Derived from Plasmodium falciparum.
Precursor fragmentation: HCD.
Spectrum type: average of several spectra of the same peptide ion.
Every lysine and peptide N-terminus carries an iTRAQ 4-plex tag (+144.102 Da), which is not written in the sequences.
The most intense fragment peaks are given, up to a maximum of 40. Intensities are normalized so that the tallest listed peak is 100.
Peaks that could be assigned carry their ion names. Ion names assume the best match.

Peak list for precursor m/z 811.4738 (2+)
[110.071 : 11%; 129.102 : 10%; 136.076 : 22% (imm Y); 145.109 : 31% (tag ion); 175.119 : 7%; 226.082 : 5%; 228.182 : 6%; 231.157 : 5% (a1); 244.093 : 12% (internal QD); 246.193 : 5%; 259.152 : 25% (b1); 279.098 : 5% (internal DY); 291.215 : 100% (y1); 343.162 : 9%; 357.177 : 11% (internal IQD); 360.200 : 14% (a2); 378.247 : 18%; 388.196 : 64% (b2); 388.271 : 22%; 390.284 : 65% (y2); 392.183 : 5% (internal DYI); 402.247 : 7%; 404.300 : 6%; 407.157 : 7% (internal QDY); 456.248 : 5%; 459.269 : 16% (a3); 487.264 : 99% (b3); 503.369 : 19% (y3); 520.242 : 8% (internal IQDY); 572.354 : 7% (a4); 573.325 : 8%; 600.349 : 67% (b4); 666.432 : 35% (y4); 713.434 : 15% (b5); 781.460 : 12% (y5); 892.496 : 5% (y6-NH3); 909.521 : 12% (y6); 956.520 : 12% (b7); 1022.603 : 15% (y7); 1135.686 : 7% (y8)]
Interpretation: NEVIIQDYIVK
Match confidence: 99%
Runners-up: none
Chemical formula: C69[13C]6H124N16[15N]2O21; Theoretical neutral mass: 1620.9330 Da